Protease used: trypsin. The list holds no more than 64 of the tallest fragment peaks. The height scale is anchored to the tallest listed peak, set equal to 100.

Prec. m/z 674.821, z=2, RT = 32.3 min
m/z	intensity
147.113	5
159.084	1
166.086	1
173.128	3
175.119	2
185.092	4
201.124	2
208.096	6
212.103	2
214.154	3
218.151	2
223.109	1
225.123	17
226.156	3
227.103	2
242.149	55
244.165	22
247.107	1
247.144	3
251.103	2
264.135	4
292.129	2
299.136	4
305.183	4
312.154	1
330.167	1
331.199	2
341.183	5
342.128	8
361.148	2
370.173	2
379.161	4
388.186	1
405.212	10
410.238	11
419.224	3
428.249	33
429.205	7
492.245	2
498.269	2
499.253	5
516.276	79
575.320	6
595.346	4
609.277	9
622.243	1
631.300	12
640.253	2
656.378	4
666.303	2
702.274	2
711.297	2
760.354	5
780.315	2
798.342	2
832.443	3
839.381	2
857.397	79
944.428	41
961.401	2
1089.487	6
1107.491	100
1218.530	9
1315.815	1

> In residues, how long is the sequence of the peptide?
It contains 12 residues.

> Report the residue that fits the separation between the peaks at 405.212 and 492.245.
Delta = 87.033; match: serine (S) (residue mass 87.032).

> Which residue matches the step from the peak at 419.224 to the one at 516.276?
A difference of 97.052 is observed; it matches proline (P), residue mass 97.053.

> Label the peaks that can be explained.
m/z 147.113: y1 +K
m/z 218.151: y2 +A
m/z 305.183: y3 +S
m/z 419.224: y4 +N
m/z 516.276: y5 +P
m/z 631.300: y6 +D
m/z 760.354: y7 +E
m/z 857.397: y8 +P
m/z 429.205: y8^2
m/z 944.428: y9 +S
m/z 1107.491: y10 +Y
m/z 242.149: b2 +IQ
m/z 405.212: b3 +Y
m/z 492.245: b4 +S
m/z 201.124: y2-NH3
m/z 498.269: y5-H2O
m/z 499.253: y5-NH3
m/z 839.381: y8-H2O
m/z 1089.487: y10-H2O
m/z 1218.530: y11-NH3
m/z 609.277: y11-H2O^2
m/z 225.123: b2-NH3
m/z 388.186: b3-NH3
m/z 214.154: a2
m/z 666.303: prec-NH3^2
m/z 185.092: int. SP
m/z 212.103: int. PN
m/z 223.109: int. YS-CO
m/z 227.103: int. PE
m/z 251.103: int. YS
m/z 264.135: int. QY-CO
m/z 292.129: int. QY
m/z 299.136: int. PNS
m/z 342.128: int. PED
m/z 361.148: int. QYS-H2O
m/z 370.173: int. PNSA
m/z 379.161: int. QYS
m/z 640.253: int. PEDPNS

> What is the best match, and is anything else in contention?
IQYSPEDPNSAK (prob. 99%)

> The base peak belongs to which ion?
m/z 1107.491, ion y10, the last 10 residues (YSPEDPNSAK), charge 1+.